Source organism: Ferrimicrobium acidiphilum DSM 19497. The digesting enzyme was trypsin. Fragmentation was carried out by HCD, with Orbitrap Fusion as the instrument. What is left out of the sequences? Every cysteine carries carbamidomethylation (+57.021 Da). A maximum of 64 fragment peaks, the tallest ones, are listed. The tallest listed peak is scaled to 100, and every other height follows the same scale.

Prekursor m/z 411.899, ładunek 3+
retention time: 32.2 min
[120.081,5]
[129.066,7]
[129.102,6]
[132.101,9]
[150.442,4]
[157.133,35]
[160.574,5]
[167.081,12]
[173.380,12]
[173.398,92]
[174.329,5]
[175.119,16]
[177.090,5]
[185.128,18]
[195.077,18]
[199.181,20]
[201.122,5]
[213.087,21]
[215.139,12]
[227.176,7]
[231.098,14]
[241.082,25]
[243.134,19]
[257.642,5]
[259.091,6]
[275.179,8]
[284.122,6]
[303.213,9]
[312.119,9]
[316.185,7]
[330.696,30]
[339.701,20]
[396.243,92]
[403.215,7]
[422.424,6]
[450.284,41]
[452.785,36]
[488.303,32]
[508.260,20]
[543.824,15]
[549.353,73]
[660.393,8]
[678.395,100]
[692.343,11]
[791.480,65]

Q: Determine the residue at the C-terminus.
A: Arginine (R)

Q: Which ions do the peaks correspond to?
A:
ion	m/z
y(1)	175.119
y(2)	303.213
y(3)	450.284
y(4)	549.353
y(4)^2	275.179
y(5)	678.395
y(5)^2	339.701
y(6)	791.480
y(6)^2	396.243
y(7)^2	452.785
y(8)^2	488.303
b(2)	259.091
y(5)-H2O	660.393
y(5)-H2O^2	330.696
y(9)-H2O^2	543.824
b(2)-H2O	241.082
b(3)-H2O	312.119
a(2)	231.098
int. AL-CO	157.133
int. AL	185.128
int. LL-CO	199.181
int. LE-CO	215.139
int. LL	227.176
int. LE	243.134
immonium F	120.081

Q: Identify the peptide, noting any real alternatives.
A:
- EEALLEVFKR (99%)